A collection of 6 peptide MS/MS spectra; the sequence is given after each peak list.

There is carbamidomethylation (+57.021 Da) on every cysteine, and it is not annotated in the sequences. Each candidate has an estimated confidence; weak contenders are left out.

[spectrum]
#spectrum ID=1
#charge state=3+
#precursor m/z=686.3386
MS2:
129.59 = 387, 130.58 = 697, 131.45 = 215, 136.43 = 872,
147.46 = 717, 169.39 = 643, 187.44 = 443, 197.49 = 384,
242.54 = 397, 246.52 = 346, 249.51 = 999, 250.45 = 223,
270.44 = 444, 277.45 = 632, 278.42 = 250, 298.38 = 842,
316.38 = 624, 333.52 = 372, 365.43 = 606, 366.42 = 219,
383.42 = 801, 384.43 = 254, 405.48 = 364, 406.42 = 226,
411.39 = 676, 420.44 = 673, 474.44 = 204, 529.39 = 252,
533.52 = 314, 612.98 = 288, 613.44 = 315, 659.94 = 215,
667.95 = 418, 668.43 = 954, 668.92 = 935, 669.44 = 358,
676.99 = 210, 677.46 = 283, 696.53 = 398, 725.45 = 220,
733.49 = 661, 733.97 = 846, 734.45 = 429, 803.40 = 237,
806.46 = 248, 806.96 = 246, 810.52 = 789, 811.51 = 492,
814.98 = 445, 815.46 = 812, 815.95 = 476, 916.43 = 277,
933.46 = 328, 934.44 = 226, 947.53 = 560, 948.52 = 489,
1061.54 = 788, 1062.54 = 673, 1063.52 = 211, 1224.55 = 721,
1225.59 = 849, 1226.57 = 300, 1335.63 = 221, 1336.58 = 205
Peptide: EGEIYLQYNHNYLSSVK
Probability: 99%
Other contenders: none in contention
Molecular formula: C93H137N23O30; Share of listed intensity explained: 29%; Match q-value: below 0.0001; Protein match: Small ribosomal subunit protein uS9 (rpsI, Q110D5); Residues: 39-55; Residues whose order the peaks leave open: E1-I4, S15-K17
Fragment annotation: 136.43 Imm-Y, 333.52 y3, 420.44 y4, 474.44 y8++, 533.52 y5, 612.98 y10++, 676.99 y11++, 696.53 y6, 733.49 y12++, 810.52 y7, 811.51 y7 isotope, 814.98 y13++, 947.53 y8, 1061.54 y9, 1062.54 y9 isotope, 1224.55 y10, 1335.63 y11-NH3, 1336.58 y11-NH3 isotope

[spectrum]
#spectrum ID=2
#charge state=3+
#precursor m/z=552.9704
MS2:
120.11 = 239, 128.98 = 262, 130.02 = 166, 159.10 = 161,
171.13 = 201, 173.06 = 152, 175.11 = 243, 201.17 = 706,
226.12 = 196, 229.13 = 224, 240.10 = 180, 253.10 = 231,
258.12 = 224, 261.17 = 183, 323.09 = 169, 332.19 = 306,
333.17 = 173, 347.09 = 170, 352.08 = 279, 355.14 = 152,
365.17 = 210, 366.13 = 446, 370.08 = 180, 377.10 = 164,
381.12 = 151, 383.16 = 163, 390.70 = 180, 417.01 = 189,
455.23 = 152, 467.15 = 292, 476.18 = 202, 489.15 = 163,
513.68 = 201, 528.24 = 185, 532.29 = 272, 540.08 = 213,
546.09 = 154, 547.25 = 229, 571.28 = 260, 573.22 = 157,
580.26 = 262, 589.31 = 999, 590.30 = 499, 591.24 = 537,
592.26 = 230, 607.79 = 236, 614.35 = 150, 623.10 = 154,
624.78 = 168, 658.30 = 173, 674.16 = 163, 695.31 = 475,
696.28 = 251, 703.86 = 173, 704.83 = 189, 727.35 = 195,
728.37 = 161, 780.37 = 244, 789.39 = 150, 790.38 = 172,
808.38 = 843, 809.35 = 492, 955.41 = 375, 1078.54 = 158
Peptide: DLLTHDLFLGSLANK
Probability: 99%
Other contenders: none in contention
Molecular formula: C75H121N19O23; Share of listed intensity explained: 44%; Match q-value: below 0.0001; Protein match: DUF4335 domain-containing protein (Tery_2580, Q111P7); Residues: 140-154; Residues whose order the peaks leave open: D1-L2, S11-L12, N14-K15
Fragment annotation: 120.11 Imm-F, 201.17 a2, 229.13 b2, 261.17 y2, 332.19 y3, 532.29 y5, 547.25 precursor-H2O+++, 571.28 y6-H2O, 580.26 b5, 589.31 y6, 590.30 y6 isotope, 607.79 y11++, 658.30 y12++, 695.31 b6, 696.28 b6 isotope, 790.38 b7-H2O, 808.38 b7, 809.35 b7 isotope, 955.41 b8

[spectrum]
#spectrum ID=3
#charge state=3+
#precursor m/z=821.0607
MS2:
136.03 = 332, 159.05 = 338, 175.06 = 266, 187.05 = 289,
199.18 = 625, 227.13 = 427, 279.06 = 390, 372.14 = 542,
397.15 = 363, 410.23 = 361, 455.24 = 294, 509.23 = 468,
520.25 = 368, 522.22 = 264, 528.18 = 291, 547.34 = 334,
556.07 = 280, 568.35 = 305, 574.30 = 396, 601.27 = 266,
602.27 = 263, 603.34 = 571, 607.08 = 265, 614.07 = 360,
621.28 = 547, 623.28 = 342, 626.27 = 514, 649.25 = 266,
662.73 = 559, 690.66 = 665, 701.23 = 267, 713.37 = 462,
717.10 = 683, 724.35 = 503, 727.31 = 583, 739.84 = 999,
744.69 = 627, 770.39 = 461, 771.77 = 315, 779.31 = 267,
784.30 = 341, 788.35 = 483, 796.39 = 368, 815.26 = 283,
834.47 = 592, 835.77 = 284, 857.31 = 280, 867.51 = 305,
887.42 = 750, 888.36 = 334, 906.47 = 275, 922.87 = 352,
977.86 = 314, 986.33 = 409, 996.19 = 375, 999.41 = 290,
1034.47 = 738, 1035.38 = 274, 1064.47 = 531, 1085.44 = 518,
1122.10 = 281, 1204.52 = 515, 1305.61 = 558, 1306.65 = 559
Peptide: LLTNGSYDYETGLFYSQHGPAK
Probability: 99%
Other contenders: none in contention
Molecular formula: C112H161N27O36; Share of listed intensity explained: 33%; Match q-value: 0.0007; Protein match: Uncharacterized protein (Tery_0193, Q119Z1); Residues: 406-427; Residues whose order the peaks leave open: T3-Y7, D8-E10, S16-Q17, G19-K22
Fragment annotation: 136.03 Imm-Y, 187.05 y4++, 199.18 a2, 227.13 b2, 372.14 y4, 509.23 y5, 574.30 y10++, 724.35 y7, 779.31 b14-H2O++ or b14-NH3++, 788.35 b14++, 815.26 precursor-H2O+++, 857.31 y15++, 887.42 y8, 888.36 y8 isotope, 999.41 a9, 1034.47 y9, 1035.38 y9 isotope, 1204.52 y11, 1305.61 y12, 1306.65 y12 isotope

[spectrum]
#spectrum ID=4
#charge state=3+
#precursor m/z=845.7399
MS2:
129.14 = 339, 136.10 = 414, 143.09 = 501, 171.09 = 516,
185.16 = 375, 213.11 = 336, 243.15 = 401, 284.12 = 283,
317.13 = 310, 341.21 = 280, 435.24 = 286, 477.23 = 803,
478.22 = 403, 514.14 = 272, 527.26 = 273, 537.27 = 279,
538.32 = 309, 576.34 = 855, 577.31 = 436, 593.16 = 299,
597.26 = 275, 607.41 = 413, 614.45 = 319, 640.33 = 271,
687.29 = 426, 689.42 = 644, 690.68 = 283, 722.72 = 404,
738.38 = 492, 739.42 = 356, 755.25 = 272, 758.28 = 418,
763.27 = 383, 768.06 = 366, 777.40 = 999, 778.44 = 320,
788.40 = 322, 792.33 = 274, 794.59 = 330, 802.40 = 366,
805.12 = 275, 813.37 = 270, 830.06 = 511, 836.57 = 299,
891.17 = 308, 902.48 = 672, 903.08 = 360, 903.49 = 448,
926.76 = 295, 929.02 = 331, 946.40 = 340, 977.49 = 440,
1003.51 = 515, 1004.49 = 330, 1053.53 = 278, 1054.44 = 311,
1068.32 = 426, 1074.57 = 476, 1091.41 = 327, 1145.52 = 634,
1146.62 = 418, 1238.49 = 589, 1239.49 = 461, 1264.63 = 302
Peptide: AVIEGVGDHACEYMTGGVIVCLGK
Probability: 90%
Other contenders: none in contention
Molecular formula: C108H175N29O35S3; Share of listed intensity explained: 31%; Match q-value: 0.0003; Protein match: glutamate synthase (ferredoxin) (Tery_0466, Q119A1); Residues: 1421-1444; Residues whose order the peaks leave open: A1-V2, E4-E12, Y13-M14, L22-K24
Fragment annotation: 136.10 Imm-Y, 143.09 a2, 171.09 b2, 284.12 b3, 317.13 y3, 477.23 y4, 576.34 y5, 577.31 y5 isotope, 640.33 y12-H2O++, 689.42 y6, 788.40 y7, 902.48 y9, 1003.51 y10, 1004.49 y10 isotope, 1238.49 b12, 1239.49 b12 isotope

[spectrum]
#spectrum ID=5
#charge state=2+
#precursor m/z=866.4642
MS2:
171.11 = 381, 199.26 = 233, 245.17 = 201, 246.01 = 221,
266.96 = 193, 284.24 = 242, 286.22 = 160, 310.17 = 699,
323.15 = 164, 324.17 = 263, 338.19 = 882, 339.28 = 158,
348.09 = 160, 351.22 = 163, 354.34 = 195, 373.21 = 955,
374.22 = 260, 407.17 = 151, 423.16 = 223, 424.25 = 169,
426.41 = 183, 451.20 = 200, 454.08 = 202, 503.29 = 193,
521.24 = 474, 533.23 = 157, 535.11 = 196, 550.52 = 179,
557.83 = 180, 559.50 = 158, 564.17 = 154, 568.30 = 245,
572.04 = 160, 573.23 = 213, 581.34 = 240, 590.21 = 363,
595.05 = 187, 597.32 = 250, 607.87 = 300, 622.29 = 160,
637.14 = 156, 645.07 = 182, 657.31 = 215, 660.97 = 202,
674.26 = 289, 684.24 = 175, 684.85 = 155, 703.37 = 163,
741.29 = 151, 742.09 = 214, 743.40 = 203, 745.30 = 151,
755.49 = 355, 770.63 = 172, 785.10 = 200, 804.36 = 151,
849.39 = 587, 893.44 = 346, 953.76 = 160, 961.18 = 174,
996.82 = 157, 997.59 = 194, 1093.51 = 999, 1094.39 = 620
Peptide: (pyro)-QLILSTPFFESLPEK
Probability: 99%
Other contenders: none in contention
Molecular formula: C83H126N16O24; Share of listed intensity explained: 36%; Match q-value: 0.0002; Protein match: Transcriptional regulator, Crp/Fnr family (Tery_1557, Q115I7); Residues: 15-29; Residues whose order the peaks leave open: Q1-I3, S5-T6, P7-F8, F9-E10, S11-L12, P13-K15
Fragment annotation: 310.17 a3, 338.19 b3, 373.21 y3, 374.22 y3 isotope, 451.20 b4, 521.24 b5-NH3, 573.23 y5, 622.29 b6-NH3, 849.39 y7, 1093.51 y9, 1094.39 y9 isotope

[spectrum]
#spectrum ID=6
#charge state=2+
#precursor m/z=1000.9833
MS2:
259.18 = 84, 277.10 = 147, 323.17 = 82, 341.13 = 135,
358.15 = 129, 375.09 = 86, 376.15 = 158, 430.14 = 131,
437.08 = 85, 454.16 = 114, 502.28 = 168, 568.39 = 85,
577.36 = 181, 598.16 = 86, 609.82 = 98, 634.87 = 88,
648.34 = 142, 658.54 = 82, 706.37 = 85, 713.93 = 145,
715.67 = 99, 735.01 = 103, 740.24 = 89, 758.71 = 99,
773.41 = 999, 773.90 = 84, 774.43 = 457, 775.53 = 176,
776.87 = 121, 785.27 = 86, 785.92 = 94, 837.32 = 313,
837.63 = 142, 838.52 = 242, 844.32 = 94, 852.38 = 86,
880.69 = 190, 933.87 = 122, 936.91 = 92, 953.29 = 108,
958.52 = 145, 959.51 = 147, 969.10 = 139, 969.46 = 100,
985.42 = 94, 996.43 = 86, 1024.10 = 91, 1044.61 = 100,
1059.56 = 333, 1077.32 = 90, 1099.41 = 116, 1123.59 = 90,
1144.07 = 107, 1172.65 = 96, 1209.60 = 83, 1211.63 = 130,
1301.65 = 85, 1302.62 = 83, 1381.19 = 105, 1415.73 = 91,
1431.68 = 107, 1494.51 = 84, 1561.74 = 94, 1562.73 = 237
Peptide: EFVMENQTGKPVFTAM(ox)R
Probability: 90%
Other contenders: none in contention
Molecular formula: C87H137N23O27S2; Share of listed intensity explained: 13%; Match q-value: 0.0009; Protein match: Ketol-acid reductoisomerase (NADP(+)) (ilvC, Q10WP7); Residues: 290-306; Residues whose order the peaks leave open: E1-F2, E5-Q7, T8-K10, V12-R17
Fragment annotation: 259.18 b2-H2O, 277.10 b2, 358.15 b3-H2O, 375.09 y3-H2O, 376.15 b3, 740.24 y6, 837.32 y7, 1123.59 y10, 1494.51 y13

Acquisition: The biological material was derived from Trichodesmium erythraeum IMS101. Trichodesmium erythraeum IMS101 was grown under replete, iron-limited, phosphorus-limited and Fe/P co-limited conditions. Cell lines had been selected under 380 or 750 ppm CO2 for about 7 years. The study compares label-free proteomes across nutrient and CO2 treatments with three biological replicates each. Experimental condition: strain: IMS101. The protease here was trypsin. MS/MS acquired on Orbitrap Fusion. MS2 resolution: low (0.5 m/z tolerance).